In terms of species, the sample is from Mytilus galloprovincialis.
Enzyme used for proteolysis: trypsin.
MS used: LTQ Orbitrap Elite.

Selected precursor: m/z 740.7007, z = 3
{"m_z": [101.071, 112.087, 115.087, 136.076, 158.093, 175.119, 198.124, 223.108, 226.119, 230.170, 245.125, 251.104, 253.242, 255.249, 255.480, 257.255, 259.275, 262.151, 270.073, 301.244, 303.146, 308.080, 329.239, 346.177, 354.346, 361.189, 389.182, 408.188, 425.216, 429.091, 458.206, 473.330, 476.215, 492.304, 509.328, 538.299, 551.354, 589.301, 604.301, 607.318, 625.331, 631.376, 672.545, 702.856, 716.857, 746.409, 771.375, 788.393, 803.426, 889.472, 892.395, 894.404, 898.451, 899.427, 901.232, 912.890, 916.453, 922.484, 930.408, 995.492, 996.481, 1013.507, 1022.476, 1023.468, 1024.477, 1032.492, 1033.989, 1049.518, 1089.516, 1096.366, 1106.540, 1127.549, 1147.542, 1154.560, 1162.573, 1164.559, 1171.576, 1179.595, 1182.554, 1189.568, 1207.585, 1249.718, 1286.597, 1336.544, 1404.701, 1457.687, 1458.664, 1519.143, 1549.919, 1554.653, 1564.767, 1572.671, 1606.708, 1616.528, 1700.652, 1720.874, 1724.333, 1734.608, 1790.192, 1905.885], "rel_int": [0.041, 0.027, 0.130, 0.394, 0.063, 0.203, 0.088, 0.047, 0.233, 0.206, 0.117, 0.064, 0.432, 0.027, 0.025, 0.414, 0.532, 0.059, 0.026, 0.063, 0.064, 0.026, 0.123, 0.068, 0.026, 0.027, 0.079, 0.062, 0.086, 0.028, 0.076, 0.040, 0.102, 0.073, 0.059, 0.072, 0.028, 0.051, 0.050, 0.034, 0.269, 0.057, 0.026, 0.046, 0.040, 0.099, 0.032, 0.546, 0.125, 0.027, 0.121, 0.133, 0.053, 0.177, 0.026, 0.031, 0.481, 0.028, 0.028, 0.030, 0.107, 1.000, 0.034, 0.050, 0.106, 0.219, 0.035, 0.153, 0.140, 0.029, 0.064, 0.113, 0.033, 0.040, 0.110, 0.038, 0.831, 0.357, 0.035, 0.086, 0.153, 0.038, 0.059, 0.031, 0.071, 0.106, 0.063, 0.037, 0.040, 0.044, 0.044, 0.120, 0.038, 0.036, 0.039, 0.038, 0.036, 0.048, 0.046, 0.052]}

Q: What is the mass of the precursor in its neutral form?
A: Multiplying (m/z − 1.00728) by 3 gives a neutral mass of 2219.080 Da.

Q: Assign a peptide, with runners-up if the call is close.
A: [TMT6plex]-VYRDGNDGTPQYSLYSR
Est. probability: 99%
Close rivals: nothing close

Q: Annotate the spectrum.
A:
| m/z | ion |
|---|---|
| 101.071 | immonium Q |
| 112.087 | immonium R-17 |
| 136.076 | immonium Y |
| 158.093 | y1-17 |
| 175.119 | y1 |
| 198.124 | internal PQ-28 |
| 223.108 | internal YS-28 |
| 226.119 | internal PQ |
| 230.170 | cleaved tag |
| 245.125 | y2-17 |
| 251.104 | internal YS |
| 262.151 | y2 |
| 301.244 | a1 |
| 329.239 | b1 |
| 389.182 | internal PQY |
| 408.188 | y3-17 |
| 425.216 | y3 |
| 476.215 | internal PQYS |
| 492.304 | b2 |
| 538.299 | y4 |
| 589.301 | internal PQYSL |
| 604.301 | b9(2+) |
| 607.318 | y5-18 |
| 625.331 | y5 |
| 631.376 | b3-17 |
| 716.857 | b11(2+) |
| 746.409 | b4-17 |
| 771.375 | y6-17 |
| 788.393 | y6 |
| 803.426 | b5-17 |
| 898.451 | b14(2+) |
| 899.427 | y7-17 |
| 916.453 | y7 |
| 995.492 | y8-18 |
| 996.481 | y8-17 |
| 1013.507 | y8 |
| 1032.492 | b7-17 |
| 1049.518 | b7 |
| 1089.516 | b8-17 |
| 1106.540 | b8 |
| 1154.560 | y10-17 |
| 1171.576 | y10 |
| 1179.595 | a9 |
| 1189.568 | b9-18 |
| 1207.585 | b9 |
| 1286.597 | y11 |

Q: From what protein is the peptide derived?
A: Outer dense fiber protein 3 (MGAL_10B080979, A0A8B6DGA0), residues 71 to 87.

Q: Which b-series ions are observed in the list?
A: b1, b2, b7, b8, b9, b11 and b14.